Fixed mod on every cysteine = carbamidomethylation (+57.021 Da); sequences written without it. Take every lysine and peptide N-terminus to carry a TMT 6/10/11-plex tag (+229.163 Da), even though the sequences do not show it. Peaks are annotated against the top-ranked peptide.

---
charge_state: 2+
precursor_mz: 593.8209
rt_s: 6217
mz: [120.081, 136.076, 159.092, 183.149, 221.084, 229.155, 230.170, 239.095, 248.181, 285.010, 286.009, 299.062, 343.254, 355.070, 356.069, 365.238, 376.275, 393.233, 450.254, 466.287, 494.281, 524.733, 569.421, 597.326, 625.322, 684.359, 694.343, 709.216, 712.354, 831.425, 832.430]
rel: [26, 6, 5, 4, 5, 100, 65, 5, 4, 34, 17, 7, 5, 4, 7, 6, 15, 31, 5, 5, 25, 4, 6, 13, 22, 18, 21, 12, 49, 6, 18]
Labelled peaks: 229.155 is y2, 230.170 is whole tag, 712.354 is b4, 393.233 is b1, 120.081 is imm. F, 494.281 is b2, 625.322 is b3, 694.343 is b4-H2O, 684.359 is a4, 597.326 is a3, 365.238 is a1, 136.076 is imm. Y, 466.287 is a2
Call: YTMSFVPI [0.98]
Chemical formula: C54[13C]4H88N9[15N]O14S
Calculated mass: 1185.6307 Da
Mass error: -2.9 ppm
Explained intensity: 70%
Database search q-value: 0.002
Measured neutral mass: 1185.627 Da
Stretches of unproven order: F5-V6, P7-I8

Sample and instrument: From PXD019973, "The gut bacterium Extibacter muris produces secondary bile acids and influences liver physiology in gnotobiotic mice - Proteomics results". Sample from Mus musculus. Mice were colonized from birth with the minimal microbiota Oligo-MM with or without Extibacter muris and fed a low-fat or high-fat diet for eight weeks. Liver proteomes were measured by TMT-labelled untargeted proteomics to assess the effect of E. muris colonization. Experimental condition: material: liver. Proteins were cut into peptides with trypsin. Spectrometer: Q Exactive HF.